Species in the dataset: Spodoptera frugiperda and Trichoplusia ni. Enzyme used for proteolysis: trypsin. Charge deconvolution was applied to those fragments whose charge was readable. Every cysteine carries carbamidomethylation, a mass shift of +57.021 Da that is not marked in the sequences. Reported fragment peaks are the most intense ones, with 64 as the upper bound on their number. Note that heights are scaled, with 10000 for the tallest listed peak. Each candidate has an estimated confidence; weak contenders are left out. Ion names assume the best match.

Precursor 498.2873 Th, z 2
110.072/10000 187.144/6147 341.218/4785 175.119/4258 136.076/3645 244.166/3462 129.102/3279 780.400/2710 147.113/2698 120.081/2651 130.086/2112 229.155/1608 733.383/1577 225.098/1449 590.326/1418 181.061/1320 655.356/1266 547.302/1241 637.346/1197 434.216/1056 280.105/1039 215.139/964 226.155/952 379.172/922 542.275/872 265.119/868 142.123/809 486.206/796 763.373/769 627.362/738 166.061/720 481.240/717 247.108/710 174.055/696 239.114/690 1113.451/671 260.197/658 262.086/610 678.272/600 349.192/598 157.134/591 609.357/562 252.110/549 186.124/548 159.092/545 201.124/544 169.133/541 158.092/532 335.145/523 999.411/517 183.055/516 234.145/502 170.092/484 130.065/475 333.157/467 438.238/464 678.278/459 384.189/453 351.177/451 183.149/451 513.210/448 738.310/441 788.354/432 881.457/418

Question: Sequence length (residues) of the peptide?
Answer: Residue count: 9.

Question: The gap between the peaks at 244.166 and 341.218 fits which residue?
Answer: Observed difference: 97.052. Matching residue: proline (P). Residue mass: 97.053.

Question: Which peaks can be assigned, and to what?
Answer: 110.072 = Imm-H, 120.081 = Imm-F, 129.102 = y1-H2O, 130.086 = y1-NH3, 147.113 = y1, 225.098 = b2, 226.155 = y2-H2O, 244.166 = y2, 341.218 = y3, 542.275 = b5, 627.362 = a6, 637.346 = b6-H2O, 655.356 = b6

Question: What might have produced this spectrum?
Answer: HSIFGLPPK - 0.99

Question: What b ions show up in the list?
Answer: b2, b5 and b6.

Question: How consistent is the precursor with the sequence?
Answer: A theoretical m/z of 498.2873 puts the error at 0.0 ppm.

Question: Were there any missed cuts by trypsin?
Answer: Missed sites: 0.

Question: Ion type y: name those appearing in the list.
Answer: y1, y2 and y3.